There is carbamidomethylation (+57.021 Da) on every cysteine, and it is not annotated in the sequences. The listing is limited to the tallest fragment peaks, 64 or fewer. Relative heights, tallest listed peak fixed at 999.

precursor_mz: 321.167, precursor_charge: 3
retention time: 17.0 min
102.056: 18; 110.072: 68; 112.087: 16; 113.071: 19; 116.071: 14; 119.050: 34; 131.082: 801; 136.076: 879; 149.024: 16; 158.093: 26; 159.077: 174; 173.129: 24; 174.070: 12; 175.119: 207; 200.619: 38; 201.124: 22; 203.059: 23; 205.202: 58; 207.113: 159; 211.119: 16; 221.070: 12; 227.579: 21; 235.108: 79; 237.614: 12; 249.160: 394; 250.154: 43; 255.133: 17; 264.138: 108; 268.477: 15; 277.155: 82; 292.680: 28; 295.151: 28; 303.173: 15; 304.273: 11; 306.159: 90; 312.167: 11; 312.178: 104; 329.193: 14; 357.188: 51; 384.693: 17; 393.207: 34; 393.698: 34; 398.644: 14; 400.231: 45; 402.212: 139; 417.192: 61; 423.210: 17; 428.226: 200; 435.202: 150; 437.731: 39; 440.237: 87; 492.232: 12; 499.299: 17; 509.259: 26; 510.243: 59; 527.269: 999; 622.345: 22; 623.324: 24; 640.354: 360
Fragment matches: 175.119 = y1 +R | 312.178 = y2 +H | 440.237 = y3 +Q | 527.269 = y4 +S | 264.138 = y4++ | 640.354 = y5 +L | 402.212 = y6++ +Y | 268.477 = y6+++ | 437.731 = y7++ +A | 159.077 = b2 +SA | 158.093 = y1-NH3 | 295.151 = y2-NH3 | 423.210 = y3-NH3 | 509.259 = y4-H2O | 510.243 = y4-NH3 | 255.133 = y4-H2O++ | 622.345 = y5-H2O | 623.324 = y5-NH3 | 312.167 = y5-NH3++ | 393.207 = y6-H2O++ | 393.698 = y6-NH3++ | 131.082 = a2 | 173.129 = int LS-CO | 201.124 = int LS | 207.113 = int AY-CO | 235.108 = int AY | 249.160 = int YL-CO | 277.155 = int YL | 110.072 = Imm-H | 112.087 = Imm-R-NH3 | 136.076 = Imm-Y
Best hit: SAYLSQHR 99%
PTMs: none
Molecular formula: C41H64N14O13
Theoretical neutral mass: 960.4777 Da
Backbone bonds with an ion: 7 of 7
Protein match: Zinc finger protein 572 (ZNF572, Q7Z3I7)
Location: 480-487
Observed mass: 960.479 Da

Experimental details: organism=Homo sapiens. Sample conditions: strain: U2OS; material: cells; method: Q Exactive HF; fraction: F1. Digested with trypsin. The fragmentation method was HCD.